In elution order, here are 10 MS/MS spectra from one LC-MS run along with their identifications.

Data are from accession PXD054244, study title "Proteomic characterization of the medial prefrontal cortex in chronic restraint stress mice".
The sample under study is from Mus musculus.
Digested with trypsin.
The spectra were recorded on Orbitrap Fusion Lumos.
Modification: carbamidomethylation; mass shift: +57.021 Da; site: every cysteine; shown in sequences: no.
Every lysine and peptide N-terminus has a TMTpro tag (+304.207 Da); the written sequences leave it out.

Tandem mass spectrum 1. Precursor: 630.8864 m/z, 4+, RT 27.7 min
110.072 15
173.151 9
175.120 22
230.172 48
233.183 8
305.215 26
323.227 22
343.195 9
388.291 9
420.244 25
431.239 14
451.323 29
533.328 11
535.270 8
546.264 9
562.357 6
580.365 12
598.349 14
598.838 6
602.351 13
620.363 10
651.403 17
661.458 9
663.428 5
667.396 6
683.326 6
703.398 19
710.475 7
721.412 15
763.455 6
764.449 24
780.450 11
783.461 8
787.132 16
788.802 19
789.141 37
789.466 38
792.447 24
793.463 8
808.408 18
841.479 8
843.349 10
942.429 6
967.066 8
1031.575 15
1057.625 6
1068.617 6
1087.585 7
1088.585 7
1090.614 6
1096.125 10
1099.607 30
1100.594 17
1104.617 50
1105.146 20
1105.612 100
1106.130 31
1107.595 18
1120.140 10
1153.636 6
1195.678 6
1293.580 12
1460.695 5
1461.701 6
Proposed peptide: EKEAELKEAEK (prob. 0.90)
Theoretical neutral mass: 2519.4953 Da
Matched intensity: 13%
Measured neutral mass: 2519.516 Da
Residues whose order the peaks leave open: E1-E3, A4-E5, L6-K7
Assigned peaks: 451.323 y1; 580.365 y2; 651.403 y3; 780.450 y4; 663.428 y6++; 763.455 y8++; 1195.678 b5; 598.349 b5++; 562.357 y2-H2O; 305.215 intact tag

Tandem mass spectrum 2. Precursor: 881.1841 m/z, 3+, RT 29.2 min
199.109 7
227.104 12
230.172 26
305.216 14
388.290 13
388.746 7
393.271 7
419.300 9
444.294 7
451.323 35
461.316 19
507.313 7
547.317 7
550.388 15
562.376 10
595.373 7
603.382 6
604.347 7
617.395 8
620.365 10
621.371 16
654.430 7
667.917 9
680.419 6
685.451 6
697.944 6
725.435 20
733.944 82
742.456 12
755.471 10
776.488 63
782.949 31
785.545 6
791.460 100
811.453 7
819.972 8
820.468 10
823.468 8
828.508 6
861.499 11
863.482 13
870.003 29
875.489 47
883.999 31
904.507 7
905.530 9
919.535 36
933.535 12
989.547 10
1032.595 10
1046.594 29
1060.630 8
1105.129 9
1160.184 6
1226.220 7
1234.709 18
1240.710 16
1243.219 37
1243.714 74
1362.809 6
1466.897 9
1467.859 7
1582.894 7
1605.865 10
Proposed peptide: RPLRPQVVTDDGQVPEVK (prob. 0.90)
Theoretical neutral mass: 2640.5208 Da
Matched intensity: 53%
Protein: Adipocyte plasma membrane-associated protein (Apmap, Q9D7N9)
Measured neutral mass: 2640.530 Da
Residues whose order the peaks leave open: P2-D10, P15-E16
Assigned peaks: 451.323 y1; 550.388 y2; 776.488 y4; 388.746 y4++; 1060.630 y7; 461.316 b1; 1466.897 b10; 733.944 b10++; 791.460 b11++; 819.972 b12++; 883.999 b13++; 933.535 b14++; 1046.594 b16++; 654.430 b3-NH3; 617.395 b8-NH3++; 667.917 b9-NH3++; 725.435 b10-NH3++; 782.949 b11-NH3++; 811.453 b12-NH3++; 875.489 b13-NH3++; 199.109 int. PE-CO; 227.104 int. PE; 305.216 intact tag; 820.468 b12++ M+1

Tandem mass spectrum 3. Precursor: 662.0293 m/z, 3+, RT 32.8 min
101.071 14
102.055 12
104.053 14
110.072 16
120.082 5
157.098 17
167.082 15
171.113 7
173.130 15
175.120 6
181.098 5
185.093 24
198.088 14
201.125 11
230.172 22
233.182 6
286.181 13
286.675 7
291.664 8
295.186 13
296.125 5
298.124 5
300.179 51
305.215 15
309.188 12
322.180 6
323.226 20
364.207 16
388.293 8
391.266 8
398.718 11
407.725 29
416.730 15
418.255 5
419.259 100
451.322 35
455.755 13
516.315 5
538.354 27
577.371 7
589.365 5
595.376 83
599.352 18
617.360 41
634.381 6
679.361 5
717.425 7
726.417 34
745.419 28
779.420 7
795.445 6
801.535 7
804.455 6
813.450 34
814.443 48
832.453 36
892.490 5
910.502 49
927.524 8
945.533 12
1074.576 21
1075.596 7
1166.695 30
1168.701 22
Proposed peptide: NPTQSLEPSMGSK (prob. 0.99)
Theoretical neutral mass: 1983.0592 Da
Matched intensity: 67%
Protein: Protein FAM171B (Fam171b, Q14CH0)
Measured neutral mass: 1983.066 Da
Residues whose order the peaks leave open: none
Assigned peaks: 451.322 y1; 538.354 y2; 595.376 y3; 726.417 y4; 813.450 y5; 910.502 y6; 455.755 y6++; 419.259 b1; 516.315 b2; 617.360 b3; 745.419 b4; 832.453 b5; 945.533 b6; 1074.576 b7; 577.371 y3-H2O; 795.445 y5-H2O; 398.718 y5-NH3++; 892.490 y6-H2O; 599.352 b3-H2O; 814.443 b5-H2O; 927.524 b6-H2O; 391.266 a1; 589.365 a3; 717.425 a4; 804.455 a5; 157.098 int. PS-CO; 167.082 int. PS-H2O; 173.130 int. SL-CO; 185.093 int. PS; 201.125 int. SL; 101.071 immonium Q; 102.055 immonium E; 104.053 immonium M; 305.215 intact tag

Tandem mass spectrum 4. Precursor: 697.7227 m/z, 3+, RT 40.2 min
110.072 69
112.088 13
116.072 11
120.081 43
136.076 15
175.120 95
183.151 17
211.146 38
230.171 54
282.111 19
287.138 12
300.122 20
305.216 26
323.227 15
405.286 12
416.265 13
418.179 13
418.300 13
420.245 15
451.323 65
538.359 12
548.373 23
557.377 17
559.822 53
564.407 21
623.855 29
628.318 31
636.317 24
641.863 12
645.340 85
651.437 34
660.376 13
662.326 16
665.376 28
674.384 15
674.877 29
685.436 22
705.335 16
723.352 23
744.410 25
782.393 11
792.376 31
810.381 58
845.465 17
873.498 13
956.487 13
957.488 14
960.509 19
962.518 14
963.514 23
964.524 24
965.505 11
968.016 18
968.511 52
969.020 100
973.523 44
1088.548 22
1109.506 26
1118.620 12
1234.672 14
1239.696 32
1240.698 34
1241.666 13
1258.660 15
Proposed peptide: RIQMGIDQTVPLMER (prob. 0.98)
Theoretical neutral mass: 2090.1301 Da
Matched intensity: 35%
Protein: BLOC-1-related complex subunit 5 (Borcs5, Q9D920)
Measured neutral mass: 2090.146 Da
Residues whose order the peaks leave open: R1-M4, G5-I6, P11-E14
Assigned peaks: 175.120 y1; 645.340 y5; 744.410 y6; 845.465 y7; 973.523 y8; 1088.548 y9; 1258.660 y11; 1118.620 b7; 559.822 b7++; 623.855 b8++; 674.384 b9++; 287.138 y2-NH3; 418.179 y3-NH3; 628.318 y5-NH3; 956.487 y8-NH3; 557.377 b2-NH3; 685.436 b3-NH3; 873.498 b5-NH3; 665.376 b9-H2O++; 112.088 immonium R-NH3; 305.216 intact tag; 957.488 y8-NH3 M+1

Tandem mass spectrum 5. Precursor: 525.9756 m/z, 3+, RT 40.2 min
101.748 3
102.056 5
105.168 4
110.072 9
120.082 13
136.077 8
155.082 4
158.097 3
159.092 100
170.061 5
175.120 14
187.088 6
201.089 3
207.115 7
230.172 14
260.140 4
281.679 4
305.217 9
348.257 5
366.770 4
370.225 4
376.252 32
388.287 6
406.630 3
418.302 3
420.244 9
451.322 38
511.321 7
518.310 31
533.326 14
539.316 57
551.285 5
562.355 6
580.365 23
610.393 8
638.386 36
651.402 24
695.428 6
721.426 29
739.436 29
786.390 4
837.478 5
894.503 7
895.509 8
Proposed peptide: AYVTWAEK (prob. 0.99)
Theoretical neutral mass: 1574.8954 Da
Matched intensity: 69%
Protein: Pleckstrin homology domain-containing family G member 5 (Plekhg5, Q66T02)
Measured neutral mass: 1574.905 Da
Residues whose order the peaks leave open: none
Assigned peaks: 451.322 y1; 580.365 y2; 651.402 y3; 837.478 y4; 376.252 b1; 539.316 b2; 638.386 b3; 739.436 b4; 562.355 y2-H2O; 281.679 y2-H2O++; 721.426 b4-H2O; 348.257 a1; 511.321 a2; 610.393 a3; 201.089 int. AE; 102.056 immonium E; 136.077 immonium Y; 159.092 immonium W; 305.217 intact tag

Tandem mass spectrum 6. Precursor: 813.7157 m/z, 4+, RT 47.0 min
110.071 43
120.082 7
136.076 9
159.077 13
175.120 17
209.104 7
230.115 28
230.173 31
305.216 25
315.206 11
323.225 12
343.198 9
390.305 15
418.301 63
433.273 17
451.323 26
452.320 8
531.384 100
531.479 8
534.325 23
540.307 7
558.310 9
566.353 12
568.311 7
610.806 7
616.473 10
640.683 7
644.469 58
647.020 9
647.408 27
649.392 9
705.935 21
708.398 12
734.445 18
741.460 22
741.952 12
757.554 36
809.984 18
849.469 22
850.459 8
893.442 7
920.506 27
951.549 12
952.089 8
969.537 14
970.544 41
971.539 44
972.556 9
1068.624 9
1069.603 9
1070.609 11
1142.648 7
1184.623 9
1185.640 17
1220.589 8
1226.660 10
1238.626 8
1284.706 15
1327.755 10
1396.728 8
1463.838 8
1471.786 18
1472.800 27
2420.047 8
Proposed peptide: QTISNACGTIGLIHAIANNKDK (prob. 0.90)
Theoretical neutral mass: 3250.8278 Da
Matched intensity: 25%
Protein: Ubiquitin carboxyl-terminal hydrolase isozyme L3 (Uchl3, Q9JKB1)
Measured neutral mass: 3250.834 Da
Residues whose order the peaks leave open: N5-I13, A17-K20
Assigned peaks: 451.323 y1; 566.353 y2; 649.392 y6++; 705.935 y7++; 741.460 y8++; 809.984 y9++; 433.273 b1; 534.325 b2; 647.408 b3; 734.445 b4; 1220.589 b9-NH3; 969.537 b16-NH3++; 110.071 immonium H; 305.216 intact tag

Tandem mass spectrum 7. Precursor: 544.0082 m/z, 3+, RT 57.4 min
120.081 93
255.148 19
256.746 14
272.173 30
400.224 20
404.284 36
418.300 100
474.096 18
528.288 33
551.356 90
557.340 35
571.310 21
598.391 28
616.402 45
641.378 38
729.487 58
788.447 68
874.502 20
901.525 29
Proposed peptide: LPTLLFLQQPR (prob. 0.99)
Theoretical neutral mass: 1628.9939 Da
Matched intensity: 71%
Measured neutral mass: 1629.003 Da
Residues whose order the peaks leave open: P2-T3, P10-R11
Assigned peaks: 272.173 y2; 400.224 y3; 528.288 y4; 641.378 y5; 788.447 y6; 901.525 y7; 418.300 b1; 616.402 b3; 729.487 b4; 255.148 y2-NH3; 598.391 b3-H2O; 120.081 immonium F

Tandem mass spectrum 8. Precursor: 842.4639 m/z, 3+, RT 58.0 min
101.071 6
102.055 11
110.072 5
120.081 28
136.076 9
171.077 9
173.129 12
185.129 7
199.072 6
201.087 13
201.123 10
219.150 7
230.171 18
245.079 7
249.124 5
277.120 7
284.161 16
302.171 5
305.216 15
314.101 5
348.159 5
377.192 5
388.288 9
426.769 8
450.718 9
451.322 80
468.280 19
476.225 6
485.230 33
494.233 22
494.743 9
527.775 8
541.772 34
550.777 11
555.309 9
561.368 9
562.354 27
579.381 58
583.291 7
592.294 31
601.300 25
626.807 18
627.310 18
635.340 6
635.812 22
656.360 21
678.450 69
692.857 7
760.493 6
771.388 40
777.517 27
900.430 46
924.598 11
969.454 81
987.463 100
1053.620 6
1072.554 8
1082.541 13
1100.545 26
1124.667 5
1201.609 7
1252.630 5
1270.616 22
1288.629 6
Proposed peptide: YSTDESITSLAEFVVQK (prob. 0.99)
Theoretical neutral mass: 2524.3558 Da
Matched intensity: 69%
Protein: DnaJ heat shock protein family (Hsp40) member C13 (Dnajc13, D4AFX7)
Measured neutral mass: 2524.370 Da
Residues whose order the peaks leave open: T8-S9, A11-F13
Assigned peaks: 451.322 y1; 579.381 y2; 678.450 y3; 777.517 y4; 1124.667 y7; 468.280 b1; 555.309 b2; 656.360 b3; 771.388 b4; 900.430 b5; 987.463 b6; 1100.545 b7; 1288.629 b9; 561.368 y2-H2O; 562.354 y2-NH3; 760.493 y4-NH3; 969.454 b6-H2O; 1082.541 b7-H2O; 1270.616 b9-H2O; 1072.554 a7; 173.129 int. SI-CO; 185.129 int. LA; 201.087 int. AE; 201.123 int. SI; 245.079 int. DE; 249.124 int. EF-CO; 277.120 int. EF; 284.161 int. SIT-H2O; 302.171 int. SIT; 348.159 int. AEF; 101.071 immonium Q; 102.055 immonium E; 120.081 immonium F; 136.076 immonium Y; 305.216 intact tag

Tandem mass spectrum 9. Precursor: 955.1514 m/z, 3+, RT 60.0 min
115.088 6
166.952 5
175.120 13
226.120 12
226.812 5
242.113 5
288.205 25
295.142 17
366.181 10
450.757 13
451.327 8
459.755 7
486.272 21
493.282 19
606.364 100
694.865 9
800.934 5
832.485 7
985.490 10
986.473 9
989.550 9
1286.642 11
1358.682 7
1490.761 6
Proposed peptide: GMIPQSAVDTAMASTLANFYSDLR (prob. 0.90)
Theoretical neutral mass: 2862.4217 Da
Matched intensity: 61%
Protein: StAR-related lipid transfer protein 4 (Stard4, Q99JV5)
Measured neutral mass: 2862.432 Da
Residues whose order the peaks leave open: G1-M2, P4-A7, V8-A13, S14-L16, A17-D22
Assigned peaks: 175.120 y1; 288.205 y2; 985.490 y8; 1286.642 y11; 493.282 b2; 606.364 b3; 989.550 b7; 1358.682 b11-NH3; 226.120 int. PQ

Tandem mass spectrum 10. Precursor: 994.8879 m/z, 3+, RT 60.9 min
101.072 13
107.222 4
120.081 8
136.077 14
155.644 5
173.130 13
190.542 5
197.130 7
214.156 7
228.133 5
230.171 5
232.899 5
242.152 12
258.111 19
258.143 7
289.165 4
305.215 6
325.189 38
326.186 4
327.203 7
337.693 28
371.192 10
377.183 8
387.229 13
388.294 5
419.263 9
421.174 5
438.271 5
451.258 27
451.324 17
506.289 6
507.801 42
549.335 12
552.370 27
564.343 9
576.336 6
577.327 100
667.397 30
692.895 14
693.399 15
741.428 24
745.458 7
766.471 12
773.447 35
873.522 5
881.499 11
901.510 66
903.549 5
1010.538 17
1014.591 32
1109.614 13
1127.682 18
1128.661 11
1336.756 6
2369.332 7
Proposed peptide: NSAPVQILQEYVNLVEDVDTK (prob. 0.99)
Theoretical neutral mass: 2981.6207 Da
Matched intensity: 69%
Protein: Spermatogenesis-defective protein 39 homolog (Vipas39, Q8BGQ1)
Measured neutral mass: 2981.642 Da
Residues whose order the peaks leave open: P4-V5, Q9-V12, N13-L14
Assigned peaks: 451.324 y1; 552.370 y2; 667.397 y3; 766.471 y4; 881.499 y5; 1010.538 y6; 1109.614 y7; 1336.756 y9; 419.263 b1; 506.289 b2; 577.327 b3; 773.447 b5; 901.510 b6; 1014.591 b7; 1127.682 b8; 549.335 a3; 745.458 a5; 873.522 a6; 197.130 int. PV; 214.156 int. QI-CO; 228.133 int. VQ; 242.152 int. QI; 258.111 int. QE; 325.189 int. PVQ; 327.203 int. VNL; 371.192 int. LQE; 377.183 int. YVN; 421.174 int. QEY; 438.271 int. PVQI; 101.072 immonium Q; 136.077 immonium Y; 305.215 intact tag